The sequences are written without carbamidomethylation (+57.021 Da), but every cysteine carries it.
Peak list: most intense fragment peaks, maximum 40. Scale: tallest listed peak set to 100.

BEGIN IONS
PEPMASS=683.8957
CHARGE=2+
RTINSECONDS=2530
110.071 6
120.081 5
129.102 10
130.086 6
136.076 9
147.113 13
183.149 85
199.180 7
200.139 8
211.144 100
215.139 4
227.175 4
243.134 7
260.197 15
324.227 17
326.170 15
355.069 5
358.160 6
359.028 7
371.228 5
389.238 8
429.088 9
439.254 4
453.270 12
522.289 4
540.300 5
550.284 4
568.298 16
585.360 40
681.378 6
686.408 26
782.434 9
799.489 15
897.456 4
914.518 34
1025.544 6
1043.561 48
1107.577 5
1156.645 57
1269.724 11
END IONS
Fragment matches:
m/z 147.113: y1 +K
m/z 260.197: y2 +I
m/z 389.238: y3 +E
m/z 585.360: y5 +PV
m/z 686.408: y6 +T
m/z 799.489: y7 +I
m/z 914.518: y8 +D
m/z 1043.561: y9 +E
m/z 522.289: y9^2
m/z 1156.645: y10 +I
m/z 1269.724: y11 +L
m/z 211.144: b2 +PL
m/z 324.227: b3 +I
m/z 453.270: b4 +E
m/z 568.298: b5 +D
m/z 681.378: b6 +I
m/z 782.434: b7 +T
m/z 129.102: y1-H2O
m/z 130.086: y1-NH3
m/z 371.228: y3-H2O
m/z 1025.544: y9-H2O
m/z 550.284: b5-H2O
m/z 183.149: a2
m/z 540.300: a5
m/z 199.180: int LI-CO
m/z 215.139: int IT
m/z 227.175: int LI
m/z 243.134: int IE
m/z 326.170: int PVE
m/z 358.160: int IED
m/z 439.254: int PVEI
Candidate: PLIEDITPVEIK
Probability correct: 99%
Chemical formula: C63H107N13O20 | Monoisotopic mass: 1365.7755 Da | Explained intensity: 91% | Bond coverage: 10 of 11 | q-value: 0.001 | From protein: Nop domain-containing protein (NEZAVI_LOCUS2261, A0A9P0GYT1) | Residues: 447-458 | Taxon: Nezara viridula | Precursor neutral mass: 1365.777 Da | Order taken from the database: P8-V9

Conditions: organism=Nezara viridula. Experimental condition: material: salivary glands; sex and stage: mature female; extract: soluble protein extract, trypsin digest. The enzyme used for digestion was trypsin. The instrument used was Q Exactive Plus.